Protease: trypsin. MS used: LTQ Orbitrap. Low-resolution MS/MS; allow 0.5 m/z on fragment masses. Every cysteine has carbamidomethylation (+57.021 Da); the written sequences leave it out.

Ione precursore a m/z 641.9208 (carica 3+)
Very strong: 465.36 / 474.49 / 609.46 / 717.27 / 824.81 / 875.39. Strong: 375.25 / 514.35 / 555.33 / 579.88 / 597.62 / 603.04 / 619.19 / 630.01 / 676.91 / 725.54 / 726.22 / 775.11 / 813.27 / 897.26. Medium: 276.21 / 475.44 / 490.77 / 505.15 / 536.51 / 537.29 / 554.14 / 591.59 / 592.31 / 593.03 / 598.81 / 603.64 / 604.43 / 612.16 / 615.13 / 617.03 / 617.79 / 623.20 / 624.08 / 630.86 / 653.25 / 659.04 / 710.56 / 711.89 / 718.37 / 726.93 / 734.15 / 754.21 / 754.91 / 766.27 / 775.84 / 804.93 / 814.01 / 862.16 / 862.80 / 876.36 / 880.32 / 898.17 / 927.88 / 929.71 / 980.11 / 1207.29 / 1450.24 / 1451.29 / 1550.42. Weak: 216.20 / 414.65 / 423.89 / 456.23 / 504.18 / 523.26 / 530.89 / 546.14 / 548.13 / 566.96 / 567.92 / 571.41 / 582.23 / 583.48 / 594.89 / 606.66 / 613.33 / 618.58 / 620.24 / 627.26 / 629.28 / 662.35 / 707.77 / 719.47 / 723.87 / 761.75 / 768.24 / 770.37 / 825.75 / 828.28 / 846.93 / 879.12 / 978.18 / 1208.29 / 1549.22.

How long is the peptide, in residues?
Its length is 15 residues.

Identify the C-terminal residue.
Arginine (R)

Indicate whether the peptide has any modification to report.
Yes. Present: phosphorylation on T9 and phosphorylation on Y11.

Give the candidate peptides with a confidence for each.
1. VTSESDFMT(+79.97)EY(+79.97)VVTR 0.99

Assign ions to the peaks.
- precursor-H3PO4+++, 609.46
- b14++, 875.39
- y4+, 474.49
- y7-H3PO4++, 465.36
- y5+, 717.27
- b13++, 824.81
- b8+, 897.26
- y7++, 514.35
- y3+, 375.25
- b12++, 775.11
- b11-H3PO4++, 676.91
- b11++, 725.54
- b10-H3PO4++, 555.33
- y8++, 579.88
- y13-H3PO4++, 813.27
- b6+, 619.19
- y2+, 276.21
- y13++, 862.16
- b7+, 766.27
- y5+ iso1, 718.37
- b11+, 1450.24
- y11++, 754.21
- b8+ iso1, 898.17
- b10+, 1207.29
- y4+ iso1, 475.44
- b11+ iso1, 1451.29
- b9-H3PO4++, 490.77
- y9++, 653.25
- b6+ iso1, 620.24
- y4-H2O+, 456.23
- b10+ iso1, 1208.29
- y6-H2O+, 828.28
- b5+, 504.18

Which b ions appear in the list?
b5, b6, b7, b8, b10, b11, b12, b13 and b14.